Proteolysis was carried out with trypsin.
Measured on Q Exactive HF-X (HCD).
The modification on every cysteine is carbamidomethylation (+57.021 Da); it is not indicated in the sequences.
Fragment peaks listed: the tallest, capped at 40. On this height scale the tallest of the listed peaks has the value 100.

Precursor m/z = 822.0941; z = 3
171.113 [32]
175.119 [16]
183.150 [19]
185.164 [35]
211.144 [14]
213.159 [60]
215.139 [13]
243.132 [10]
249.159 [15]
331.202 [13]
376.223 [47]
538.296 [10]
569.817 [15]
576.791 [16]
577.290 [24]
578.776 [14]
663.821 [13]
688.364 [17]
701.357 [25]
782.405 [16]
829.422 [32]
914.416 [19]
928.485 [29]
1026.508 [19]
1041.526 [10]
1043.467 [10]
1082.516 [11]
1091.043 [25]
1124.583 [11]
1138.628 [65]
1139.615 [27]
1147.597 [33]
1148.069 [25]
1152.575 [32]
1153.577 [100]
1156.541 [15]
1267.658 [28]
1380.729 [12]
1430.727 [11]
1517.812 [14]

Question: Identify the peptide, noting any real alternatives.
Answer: AVLEYYHAHLEPLVQYSYLR [99%]

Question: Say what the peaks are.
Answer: 171.113 (b2), 175.119 (y1), 538.296 (y4), 569.817 (y9++), 663.821 (b11++), 688.364 (int PLVQYS), 701.357 (y5), 829.422 (y6), 928.485 (y7), 1026.508 (y16++), 1082.516 (y17-NH3++), 1091.043 (y17++), 1138.628 (y9), 1147.597 (y18++), 1267.658 (y10), 1380.729 (y11), 1517.812 (y12)

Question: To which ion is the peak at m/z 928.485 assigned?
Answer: m/z 928.485 is due to y7, that is, the last 7 residues (VQYSYLR), charge 1+.

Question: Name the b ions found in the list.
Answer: b2 and b11.

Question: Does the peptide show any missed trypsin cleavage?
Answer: Missed sites: 0.

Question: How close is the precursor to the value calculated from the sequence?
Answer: The calculated m/z equals 822.0935; accordingly, the error equals +0.7 ppm.